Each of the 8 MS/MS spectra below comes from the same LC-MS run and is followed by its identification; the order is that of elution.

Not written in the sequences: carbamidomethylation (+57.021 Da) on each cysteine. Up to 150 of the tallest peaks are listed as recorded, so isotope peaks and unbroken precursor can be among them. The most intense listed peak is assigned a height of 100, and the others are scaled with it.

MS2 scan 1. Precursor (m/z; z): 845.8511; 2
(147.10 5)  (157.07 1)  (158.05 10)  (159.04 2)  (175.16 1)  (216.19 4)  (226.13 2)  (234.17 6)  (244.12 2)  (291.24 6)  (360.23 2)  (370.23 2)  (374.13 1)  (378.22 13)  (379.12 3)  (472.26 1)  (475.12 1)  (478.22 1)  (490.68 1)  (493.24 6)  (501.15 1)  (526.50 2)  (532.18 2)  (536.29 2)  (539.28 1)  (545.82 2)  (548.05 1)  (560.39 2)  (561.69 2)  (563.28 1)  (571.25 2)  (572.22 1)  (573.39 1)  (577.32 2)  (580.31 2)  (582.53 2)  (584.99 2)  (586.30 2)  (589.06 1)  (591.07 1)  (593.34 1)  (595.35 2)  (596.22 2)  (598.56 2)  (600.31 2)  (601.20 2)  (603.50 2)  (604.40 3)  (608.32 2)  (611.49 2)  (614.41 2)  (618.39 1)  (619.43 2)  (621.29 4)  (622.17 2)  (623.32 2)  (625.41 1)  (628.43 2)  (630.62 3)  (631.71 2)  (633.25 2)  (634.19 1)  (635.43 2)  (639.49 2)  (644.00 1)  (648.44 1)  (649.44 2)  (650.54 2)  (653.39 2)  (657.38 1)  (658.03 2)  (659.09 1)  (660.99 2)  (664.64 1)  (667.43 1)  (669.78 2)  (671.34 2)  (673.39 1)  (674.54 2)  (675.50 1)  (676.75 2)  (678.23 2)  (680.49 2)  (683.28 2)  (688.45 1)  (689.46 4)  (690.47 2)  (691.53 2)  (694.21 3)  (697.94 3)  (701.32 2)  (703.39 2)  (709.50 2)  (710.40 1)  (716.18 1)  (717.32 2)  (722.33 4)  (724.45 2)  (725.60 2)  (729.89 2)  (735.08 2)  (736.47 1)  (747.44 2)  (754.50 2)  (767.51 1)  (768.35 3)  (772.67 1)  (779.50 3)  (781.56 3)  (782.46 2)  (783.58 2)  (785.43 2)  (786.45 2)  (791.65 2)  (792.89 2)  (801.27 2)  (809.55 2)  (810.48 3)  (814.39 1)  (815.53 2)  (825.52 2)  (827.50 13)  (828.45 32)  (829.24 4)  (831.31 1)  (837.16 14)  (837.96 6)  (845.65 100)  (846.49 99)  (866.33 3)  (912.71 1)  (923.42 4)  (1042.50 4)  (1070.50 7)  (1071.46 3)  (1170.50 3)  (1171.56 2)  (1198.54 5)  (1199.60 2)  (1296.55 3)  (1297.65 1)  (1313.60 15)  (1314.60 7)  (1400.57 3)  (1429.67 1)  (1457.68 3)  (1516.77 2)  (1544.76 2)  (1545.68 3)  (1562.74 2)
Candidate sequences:
  RCGSCTGSGFQDSGSK	0.99
Identified fragments: y1 147.10 | y2 234.17 | y3 291.24 | y4 378.22 | y5 493.24 | y7 768.35 | b3 374.13 | b6 722.33 | b7 779.50 | b8 866.33 | b9 923.42 | b11 1198.54 | b12 1313.60 | b13 1400.57 | b14 1457.68 | b15 1544.76 | y2-H2O 216.19 | y4-H2O 360.23 | b12-NH3 1296.55 | a5 593.34 | a10 1042.50 | a11 1170.50 | p-H2O²⁺ 837.16 | y4 isotope 379.12 | b11 isotope 1199.60 | b12-NH3 isotope 1297.65 | b12 isotope 1314.60

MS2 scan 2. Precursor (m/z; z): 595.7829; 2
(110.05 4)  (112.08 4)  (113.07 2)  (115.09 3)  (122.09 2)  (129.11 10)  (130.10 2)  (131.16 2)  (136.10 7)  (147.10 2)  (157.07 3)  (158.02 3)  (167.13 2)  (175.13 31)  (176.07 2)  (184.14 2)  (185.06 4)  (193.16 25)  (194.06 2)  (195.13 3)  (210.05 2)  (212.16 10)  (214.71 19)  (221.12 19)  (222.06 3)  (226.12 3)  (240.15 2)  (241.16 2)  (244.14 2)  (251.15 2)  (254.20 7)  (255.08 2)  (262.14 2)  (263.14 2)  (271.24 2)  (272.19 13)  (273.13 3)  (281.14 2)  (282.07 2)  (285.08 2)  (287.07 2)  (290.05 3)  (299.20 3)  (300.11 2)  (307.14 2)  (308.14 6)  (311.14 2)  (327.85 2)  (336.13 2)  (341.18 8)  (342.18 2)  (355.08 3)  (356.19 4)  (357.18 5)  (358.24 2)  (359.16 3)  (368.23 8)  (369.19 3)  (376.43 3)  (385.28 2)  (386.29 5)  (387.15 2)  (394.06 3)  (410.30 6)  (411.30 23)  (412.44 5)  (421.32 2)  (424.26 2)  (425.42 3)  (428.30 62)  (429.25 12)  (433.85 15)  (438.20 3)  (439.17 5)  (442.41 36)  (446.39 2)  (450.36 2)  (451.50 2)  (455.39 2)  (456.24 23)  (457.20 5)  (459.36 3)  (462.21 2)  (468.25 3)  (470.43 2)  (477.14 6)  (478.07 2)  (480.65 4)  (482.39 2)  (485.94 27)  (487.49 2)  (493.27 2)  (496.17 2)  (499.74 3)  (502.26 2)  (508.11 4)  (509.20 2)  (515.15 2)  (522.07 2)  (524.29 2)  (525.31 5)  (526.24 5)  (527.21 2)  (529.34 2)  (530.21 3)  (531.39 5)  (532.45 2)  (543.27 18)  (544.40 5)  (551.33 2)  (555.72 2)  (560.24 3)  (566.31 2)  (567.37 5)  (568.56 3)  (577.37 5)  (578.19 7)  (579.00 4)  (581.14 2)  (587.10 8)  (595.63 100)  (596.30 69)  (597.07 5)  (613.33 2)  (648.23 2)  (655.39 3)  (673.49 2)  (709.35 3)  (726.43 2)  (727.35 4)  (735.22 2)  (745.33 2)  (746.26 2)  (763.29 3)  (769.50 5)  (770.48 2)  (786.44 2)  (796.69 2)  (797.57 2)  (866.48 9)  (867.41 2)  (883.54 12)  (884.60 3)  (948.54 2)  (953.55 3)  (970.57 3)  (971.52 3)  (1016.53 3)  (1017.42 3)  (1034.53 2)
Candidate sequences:
  GYSPNEDPRR	0.99
Identified fragments: y1 175.13 | y3 428.30 | y4 543.27 | y6 786.44 | y7 883.54 | y7²⁺ 442.41 | y8 970.57 | y8²⁺ 485.94 | y9²⁺ 567.37 | b2 221.12 | b3 308.14 | b6 648.23 | b7 763.29 | b9 1016.53 | y3-H2O 410.30 | y3-NH3 411.30 | y4-H2O 525.31 | y7-NH3 866.48 | b5-NH3 502.26 | b7-H2O 745.33 | a2 193.16 | p-H2O²⁺ 587.10 | immonium Y 136.10 | y3-NH3 isotope 412.44 | y3 isotope 429.25 | y4 isotope 544.40 | y7-NH3 isotope 867.41 | y7 isotope 884.60

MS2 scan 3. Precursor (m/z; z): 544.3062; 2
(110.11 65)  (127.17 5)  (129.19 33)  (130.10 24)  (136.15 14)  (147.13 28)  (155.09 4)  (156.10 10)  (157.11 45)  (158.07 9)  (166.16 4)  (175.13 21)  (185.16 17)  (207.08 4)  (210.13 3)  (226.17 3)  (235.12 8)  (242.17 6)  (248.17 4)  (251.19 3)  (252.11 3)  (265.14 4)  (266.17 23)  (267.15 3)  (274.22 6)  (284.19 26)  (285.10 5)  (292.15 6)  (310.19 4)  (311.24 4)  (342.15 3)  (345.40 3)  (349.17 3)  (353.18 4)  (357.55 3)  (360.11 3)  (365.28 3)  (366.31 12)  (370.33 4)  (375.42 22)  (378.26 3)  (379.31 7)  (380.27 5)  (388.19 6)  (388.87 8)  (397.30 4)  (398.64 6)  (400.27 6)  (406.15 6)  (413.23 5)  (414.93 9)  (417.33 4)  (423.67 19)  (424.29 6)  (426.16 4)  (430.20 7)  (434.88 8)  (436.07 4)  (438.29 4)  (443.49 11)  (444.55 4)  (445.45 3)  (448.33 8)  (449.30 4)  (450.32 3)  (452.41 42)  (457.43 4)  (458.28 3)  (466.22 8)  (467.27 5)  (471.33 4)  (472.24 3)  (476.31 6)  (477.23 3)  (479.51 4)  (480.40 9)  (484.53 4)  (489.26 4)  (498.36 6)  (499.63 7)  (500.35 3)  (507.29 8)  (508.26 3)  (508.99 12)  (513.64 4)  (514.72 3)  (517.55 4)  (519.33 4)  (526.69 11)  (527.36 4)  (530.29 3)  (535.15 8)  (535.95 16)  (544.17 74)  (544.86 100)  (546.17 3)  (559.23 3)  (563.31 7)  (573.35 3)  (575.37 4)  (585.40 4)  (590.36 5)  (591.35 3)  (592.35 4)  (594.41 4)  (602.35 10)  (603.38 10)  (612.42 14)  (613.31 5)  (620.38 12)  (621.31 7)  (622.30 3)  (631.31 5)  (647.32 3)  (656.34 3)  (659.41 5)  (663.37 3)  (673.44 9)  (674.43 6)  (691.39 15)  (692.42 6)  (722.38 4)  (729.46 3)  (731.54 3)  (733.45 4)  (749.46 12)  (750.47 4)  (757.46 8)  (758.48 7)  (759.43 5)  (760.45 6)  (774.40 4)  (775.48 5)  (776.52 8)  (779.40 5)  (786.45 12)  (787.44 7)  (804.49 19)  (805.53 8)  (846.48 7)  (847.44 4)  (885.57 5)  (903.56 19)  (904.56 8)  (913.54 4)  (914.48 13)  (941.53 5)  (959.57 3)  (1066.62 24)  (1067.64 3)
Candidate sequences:
  ALGPHNTIHK	0.99
Identified fragments: y1 147.13 | y2 284.19 | y3 397.30 | y4 498.36 | y5 612.42 | y6 749.46 | y6²⁺ 375.42 | y7 846.48 | y8 903.56 | y8²⁺ 452.41 | y9²⁺ 508.99 | b2 185.16 | b3 242.17 | b5 476.31 | b6 590.36 | b7 691.39 | b8 804.49 | b9 941.53 | y1-H2O 129.19 | y2-H2O 266.17 | y3-H2O 379.31 | y5-H2O 594.41 | y8-H2O 885.57 | b6-NH3 573.35 | b7-H2O 673.44 | b8-H2O 786.45 | a2 157.11 | a5 448.33 | a8 776.52 | immonium H 110.11 | y5 isotope 613.31 | b7 isotope 692.42 | y6 isotope 750.47 | b8 isotope 805.53 | y7 isotope 847.44 | y8 isotope 904.56

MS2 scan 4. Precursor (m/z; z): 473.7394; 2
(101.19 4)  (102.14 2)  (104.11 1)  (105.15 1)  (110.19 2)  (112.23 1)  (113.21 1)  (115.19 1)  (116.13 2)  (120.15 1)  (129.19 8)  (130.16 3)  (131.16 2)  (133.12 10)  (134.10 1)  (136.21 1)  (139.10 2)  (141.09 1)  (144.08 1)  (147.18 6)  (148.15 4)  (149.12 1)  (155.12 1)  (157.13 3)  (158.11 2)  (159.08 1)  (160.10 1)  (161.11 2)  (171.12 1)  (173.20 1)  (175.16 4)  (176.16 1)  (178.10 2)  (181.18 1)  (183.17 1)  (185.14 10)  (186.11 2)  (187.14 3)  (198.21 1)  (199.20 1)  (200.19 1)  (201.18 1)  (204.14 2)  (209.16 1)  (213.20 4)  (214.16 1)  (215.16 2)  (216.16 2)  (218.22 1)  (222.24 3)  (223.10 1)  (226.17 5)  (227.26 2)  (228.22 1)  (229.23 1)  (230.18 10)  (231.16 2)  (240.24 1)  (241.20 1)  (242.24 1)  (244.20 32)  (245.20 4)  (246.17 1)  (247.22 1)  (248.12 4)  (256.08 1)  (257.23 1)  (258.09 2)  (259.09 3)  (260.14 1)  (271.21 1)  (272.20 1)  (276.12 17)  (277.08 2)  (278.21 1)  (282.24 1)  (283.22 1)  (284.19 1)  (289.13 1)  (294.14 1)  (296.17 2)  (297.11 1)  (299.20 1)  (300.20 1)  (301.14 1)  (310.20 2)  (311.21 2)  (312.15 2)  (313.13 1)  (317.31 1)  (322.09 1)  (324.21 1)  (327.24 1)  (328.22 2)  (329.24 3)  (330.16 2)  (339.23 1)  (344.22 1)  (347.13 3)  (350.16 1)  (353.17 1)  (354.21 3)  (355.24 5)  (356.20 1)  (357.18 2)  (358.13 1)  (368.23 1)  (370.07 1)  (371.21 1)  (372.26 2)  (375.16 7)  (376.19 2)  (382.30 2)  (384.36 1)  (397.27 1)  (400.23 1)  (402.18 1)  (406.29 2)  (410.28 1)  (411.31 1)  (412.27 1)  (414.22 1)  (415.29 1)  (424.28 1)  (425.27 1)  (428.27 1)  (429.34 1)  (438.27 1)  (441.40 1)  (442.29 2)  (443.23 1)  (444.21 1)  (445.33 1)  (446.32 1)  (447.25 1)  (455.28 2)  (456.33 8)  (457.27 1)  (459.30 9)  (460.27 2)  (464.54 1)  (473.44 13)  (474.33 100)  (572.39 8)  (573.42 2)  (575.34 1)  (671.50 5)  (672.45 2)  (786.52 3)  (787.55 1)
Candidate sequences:
  CDVISQPK	0.99
Identified fragments: y1 147.18 | y2 244.20 | y3 372.26 | y4 459.30 | y4²⁺ 230.18 | y5 572.39 | y6 671.50 | y7 786.52 | b2 276.12 | b3 375.16 | b5 575.34 | y1-H2O 129.19 | y2-H2O 226.17 | y3-H2O 354.21 | y3-NH3 355.24 | b2-H2O 258.09 | b2-NH3 259.09 | b3-H2O 357.18 | a1 133.12 | a2 248.12 | a3 347.13 | y3-NH3 isotope 356.20 | b3 isotope 376.19 | y5 isotope 573.42 | y6 isotope 672.45 | y7 isotope 787.55

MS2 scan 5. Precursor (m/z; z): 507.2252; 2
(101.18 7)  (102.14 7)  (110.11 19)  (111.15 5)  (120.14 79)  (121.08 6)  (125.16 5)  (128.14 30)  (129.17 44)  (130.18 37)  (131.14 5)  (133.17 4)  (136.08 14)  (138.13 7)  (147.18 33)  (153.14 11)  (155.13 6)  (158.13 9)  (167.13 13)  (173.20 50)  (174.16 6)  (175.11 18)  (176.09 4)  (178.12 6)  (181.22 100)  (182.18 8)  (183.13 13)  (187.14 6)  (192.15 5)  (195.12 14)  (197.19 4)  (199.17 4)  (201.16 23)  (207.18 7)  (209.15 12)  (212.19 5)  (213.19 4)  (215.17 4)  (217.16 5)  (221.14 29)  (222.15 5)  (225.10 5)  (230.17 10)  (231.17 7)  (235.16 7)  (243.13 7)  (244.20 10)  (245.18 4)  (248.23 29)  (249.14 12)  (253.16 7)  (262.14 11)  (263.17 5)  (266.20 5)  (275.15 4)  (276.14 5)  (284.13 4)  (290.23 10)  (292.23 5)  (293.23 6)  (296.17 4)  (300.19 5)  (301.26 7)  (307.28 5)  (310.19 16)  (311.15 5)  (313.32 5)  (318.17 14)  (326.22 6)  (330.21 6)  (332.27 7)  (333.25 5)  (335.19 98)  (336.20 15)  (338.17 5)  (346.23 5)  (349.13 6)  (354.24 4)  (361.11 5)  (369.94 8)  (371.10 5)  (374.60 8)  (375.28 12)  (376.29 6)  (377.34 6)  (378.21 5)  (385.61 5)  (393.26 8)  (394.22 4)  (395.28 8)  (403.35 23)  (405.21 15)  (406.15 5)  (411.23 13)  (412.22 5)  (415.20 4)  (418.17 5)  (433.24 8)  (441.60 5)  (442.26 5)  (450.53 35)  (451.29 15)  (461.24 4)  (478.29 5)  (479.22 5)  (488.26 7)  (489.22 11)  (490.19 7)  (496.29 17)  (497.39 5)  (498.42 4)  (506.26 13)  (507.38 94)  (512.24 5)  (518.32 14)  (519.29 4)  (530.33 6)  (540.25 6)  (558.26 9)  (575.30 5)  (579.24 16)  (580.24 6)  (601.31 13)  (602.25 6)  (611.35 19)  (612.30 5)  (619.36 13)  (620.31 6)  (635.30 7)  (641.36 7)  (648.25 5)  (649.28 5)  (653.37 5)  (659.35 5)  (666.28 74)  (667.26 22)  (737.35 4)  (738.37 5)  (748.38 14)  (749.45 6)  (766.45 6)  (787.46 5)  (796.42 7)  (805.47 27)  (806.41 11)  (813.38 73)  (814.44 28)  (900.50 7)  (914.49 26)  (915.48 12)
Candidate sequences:
  VTFSEDCR	0.99
Identified fragments: y1 175.11 | y2 335.19 | y4 579.24 | y4²⁺ 290.23 | y5 666.28 | y6 813.38 | y7 914.49 | b2 201.16 | y1-NH3 158.13 | y2-NH3 318.17 | y5-H2O 648.25 | b2-H2O 183.13 | b3-H2O 330.21 | a2 173.20 | immonium F 120.14 | y4 isotope 580.24 | y5 isotope 667.26 | y6 isotope 814.44 | y7 isotope 915.48

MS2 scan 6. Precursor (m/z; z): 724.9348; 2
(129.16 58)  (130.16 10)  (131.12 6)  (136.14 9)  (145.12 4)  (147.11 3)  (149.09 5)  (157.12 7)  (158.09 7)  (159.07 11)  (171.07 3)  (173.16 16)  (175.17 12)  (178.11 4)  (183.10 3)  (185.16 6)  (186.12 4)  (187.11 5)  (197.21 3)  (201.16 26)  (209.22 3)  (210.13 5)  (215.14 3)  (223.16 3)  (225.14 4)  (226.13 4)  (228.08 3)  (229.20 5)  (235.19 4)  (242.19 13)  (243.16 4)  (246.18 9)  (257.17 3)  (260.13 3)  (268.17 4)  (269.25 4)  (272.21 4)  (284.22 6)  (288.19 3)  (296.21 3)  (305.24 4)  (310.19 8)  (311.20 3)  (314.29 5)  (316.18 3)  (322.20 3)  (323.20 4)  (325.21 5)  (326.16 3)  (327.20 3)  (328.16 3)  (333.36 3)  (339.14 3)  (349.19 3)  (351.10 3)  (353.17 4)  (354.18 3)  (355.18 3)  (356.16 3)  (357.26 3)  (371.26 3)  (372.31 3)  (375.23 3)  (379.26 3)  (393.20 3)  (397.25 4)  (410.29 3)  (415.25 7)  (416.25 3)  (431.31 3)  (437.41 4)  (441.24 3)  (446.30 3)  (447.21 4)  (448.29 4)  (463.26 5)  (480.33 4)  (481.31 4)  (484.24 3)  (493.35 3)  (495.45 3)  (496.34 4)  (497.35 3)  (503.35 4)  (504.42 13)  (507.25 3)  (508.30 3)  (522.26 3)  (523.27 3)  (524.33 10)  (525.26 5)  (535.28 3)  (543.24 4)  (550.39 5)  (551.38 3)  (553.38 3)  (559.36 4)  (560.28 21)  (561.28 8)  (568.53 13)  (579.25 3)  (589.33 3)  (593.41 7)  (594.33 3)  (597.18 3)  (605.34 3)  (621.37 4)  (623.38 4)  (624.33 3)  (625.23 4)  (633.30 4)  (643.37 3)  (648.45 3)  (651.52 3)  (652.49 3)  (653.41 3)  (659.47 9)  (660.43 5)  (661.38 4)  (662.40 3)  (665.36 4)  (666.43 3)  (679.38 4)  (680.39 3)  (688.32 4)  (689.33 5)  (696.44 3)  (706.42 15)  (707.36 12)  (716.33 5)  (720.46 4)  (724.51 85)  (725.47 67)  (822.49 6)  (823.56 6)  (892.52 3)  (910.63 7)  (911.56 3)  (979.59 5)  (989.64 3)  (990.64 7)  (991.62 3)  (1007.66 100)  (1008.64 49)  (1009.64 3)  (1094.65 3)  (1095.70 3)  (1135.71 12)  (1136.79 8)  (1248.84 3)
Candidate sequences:
  SLIKPSVAEHVLR	0.99
Identified fragments: y1 175.17 | y2 288.19 | y4 524.33 | y5 653.41 | y7 823.56 | y8 910.63 | y9 1007.66 | y9²⁺ 504.42 | y10 1135.71 | y10²⁺ 568.53 | y11 1248.84 | b2 201.16 | b3 314.29 | y1-H2O 157.12 | y6-H2O 706.42 | y8-H2O 892.52 | y9-H2O 989.64 | b3-H2O 296.21 | a2 173.16 | y4 isotope 525.26 | y8 isotope 911.56 | y9 isotope 1008.64 | y10 isotope 1136.79

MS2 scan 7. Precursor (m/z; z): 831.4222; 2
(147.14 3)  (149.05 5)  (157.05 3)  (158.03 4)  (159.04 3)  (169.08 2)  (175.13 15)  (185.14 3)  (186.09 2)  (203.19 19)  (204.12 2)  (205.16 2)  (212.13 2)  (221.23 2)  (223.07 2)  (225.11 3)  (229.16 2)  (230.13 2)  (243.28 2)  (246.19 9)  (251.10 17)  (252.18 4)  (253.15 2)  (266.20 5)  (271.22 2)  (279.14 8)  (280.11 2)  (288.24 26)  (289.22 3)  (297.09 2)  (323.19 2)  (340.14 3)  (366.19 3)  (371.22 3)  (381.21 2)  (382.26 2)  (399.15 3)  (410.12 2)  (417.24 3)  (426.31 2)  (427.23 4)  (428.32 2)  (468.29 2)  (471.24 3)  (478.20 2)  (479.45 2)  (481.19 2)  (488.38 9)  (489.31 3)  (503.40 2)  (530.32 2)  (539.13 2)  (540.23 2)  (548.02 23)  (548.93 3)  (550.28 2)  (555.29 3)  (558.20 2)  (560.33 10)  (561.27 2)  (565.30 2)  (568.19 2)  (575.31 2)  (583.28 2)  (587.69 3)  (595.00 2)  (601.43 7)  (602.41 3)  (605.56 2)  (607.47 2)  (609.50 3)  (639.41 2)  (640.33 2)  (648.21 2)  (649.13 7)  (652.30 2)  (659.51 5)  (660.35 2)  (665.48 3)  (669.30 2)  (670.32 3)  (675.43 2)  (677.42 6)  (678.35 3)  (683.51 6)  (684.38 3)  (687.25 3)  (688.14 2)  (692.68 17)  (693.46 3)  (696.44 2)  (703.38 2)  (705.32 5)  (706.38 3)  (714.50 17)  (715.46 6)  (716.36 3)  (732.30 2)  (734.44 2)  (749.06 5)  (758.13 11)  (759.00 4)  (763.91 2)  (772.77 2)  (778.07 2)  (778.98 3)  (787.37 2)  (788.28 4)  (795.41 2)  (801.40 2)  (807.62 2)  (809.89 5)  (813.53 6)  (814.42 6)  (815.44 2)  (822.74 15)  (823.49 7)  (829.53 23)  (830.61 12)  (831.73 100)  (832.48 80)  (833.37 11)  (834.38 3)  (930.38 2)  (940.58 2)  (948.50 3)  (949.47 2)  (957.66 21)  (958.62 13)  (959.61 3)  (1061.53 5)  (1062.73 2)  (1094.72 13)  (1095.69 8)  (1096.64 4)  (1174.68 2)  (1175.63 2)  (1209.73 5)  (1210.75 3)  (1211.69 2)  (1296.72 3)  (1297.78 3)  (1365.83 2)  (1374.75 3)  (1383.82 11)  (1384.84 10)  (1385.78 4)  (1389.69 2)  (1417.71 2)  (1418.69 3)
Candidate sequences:
  FMSSDHKDLIAELR	0.99
Identified fragments: y1 175.13 | y2 288.24 | y3 417.24 | y4 488.38 | y5 601.43 | y6 714.50 | y8 957.66 | y8²⁺ 479.45 | y9 1094.72 | y9²⁺ 548.02 | y10 1209.73 | y10²⁺ 605.56 | y11 1296.72 | y11²⁺ 649.13 | y12 1383.82 | y12²⁺ 692.68 | y13²⁺ 758.13 | b2 279.14 | b3 366.19 | b5 568.19 | b6 705.32 | b8 948.50 | b9 1061.53 | b10 1174.68 | b12 1374.75 | y2-NH3 271.22 | y6-H2O 696.44 | y8-NH3 940.58 | b5-H2O 550.28 | b6-H2O 687.25 | b8-H2O 930.38 | a2 251.10 | a5 540.23 | p-H2O²⁺ 822.74 | y4 isotope 489.31 | y5 isotope 602.41 | b6 isotope 706.38 | y6 isotope 715.46 | y8 isotope 958.62 | b9 isotope 1062.73 | y9 isotope 1095.69 | b10 isotope 1175.63 | y10 isotope 1210.75 | y11 isotope 1297.78 | y12 isotope 1384.84

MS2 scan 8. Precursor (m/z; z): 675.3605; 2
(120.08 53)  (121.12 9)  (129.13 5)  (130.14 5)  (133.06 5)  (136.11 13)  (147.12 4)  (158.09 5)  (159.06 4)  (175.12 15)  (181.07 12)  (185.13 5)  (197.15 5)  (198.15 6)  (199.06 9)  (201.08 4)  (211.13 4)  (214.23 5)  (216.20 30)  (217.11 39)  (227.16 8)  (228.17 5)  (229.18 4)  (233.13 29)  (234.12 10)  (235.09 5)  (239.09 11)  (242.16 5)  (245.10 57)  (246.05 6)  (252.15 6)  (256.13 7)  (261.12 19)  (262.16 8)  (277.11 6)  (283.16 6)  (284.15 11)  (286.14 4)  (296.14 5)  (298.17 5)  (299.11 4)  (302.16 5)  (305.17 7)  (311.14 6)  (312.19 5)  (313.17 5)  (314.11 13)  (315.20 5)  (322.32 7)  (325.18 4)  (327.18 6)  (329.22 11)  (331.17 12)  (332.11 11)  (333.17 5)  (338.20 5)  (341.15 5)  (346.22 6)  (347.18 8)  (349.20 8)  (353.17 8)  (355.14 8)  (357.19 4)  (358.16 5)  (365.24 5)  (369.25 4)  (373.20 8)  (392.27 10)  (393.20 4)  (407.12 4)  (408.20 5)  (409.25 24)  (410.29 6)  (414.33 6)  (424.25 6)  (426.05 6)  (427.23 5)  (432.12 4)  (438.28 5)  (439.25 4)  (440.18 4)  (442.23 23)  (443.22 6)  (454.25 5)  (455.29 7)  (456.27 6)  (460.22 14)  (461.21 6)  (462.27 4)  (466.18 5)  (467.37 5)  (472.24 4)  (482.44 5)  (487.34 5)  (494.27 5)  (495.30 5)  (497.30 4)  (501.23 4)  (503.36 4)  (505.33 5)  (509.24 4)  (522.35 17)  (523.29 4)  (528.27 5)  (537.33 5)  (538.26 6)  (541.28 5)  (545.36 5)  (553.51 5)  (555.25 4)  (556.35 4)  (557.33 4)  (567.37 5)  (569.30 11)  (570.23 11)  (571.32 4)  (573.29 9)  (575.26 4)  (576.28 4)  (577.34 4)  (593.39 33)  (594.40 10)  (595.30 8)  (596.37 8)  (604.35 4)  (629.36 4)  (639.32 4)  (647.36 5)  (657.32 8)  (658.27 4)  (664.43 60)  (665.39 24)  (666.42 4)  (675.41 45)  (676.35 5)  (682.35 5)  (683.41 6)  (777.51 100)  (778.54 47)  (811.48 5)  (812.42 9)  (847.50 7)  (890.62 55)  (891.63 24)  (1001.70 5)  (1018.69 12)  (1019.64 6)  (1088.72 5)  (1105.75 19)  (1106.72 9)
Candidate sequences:
  DESQILAALSFR	0.99
Identified fragments: y1 175.12 | y2 322.32 | y3 409.25 | y4 522.35 | y5 593.39 | y6 664.43 | y7 777.51 | y8 890.62 | y9 1018.69 | y10 1105.75 | b2 245.10 | b3 332.11 | b4 460.22 | b5 573.29 | y1-NH3 158.09 | y2-NH3 305.17 | y3-NH3 392.27 | y4-NH3 505.33 | y6-NH3 647.36 | b2-H2O 227.16 | b3-H2O 314.11 | b4-H2O 442.23 | b5-H2O 555.25 | b5-NH3 556.35 | b8-NH3 811.48 | a2 217.11 | immonium F 120.08 | y3 isotope 410.29 | b4 isotope 461.21 | y4 isotope 523.29 | y5 isotope 594.40 | y6 isotope 665.39 | y7 isotope 778.54 | y8 isotope 891.63 | y9 isotope 1019.64 | y10 isotope 1106.72

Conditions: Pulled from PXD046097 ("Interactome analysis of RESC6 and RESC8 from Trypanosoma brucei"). Taxonomy: Trypanosoma brucei. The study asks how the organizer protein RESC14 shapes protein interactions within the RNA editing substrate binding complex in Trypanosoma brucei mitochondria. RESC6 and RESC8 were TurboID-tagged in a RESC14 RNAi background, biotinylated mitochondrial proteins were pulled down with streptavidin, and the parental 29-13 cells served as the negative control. Conditions of this sample: strain: procyclic form 29-13; material: mitochondrial extract; extract: streptavidin pulldown of biotinylated proteins; genotype: RESC6-TurboID, RESC14 RNAi. Digestion was done with trypsin. Instrument: Orbitrap Fusion Lumos, HCD. Fragment masses are of low resolution, good to about 0.5 m/z.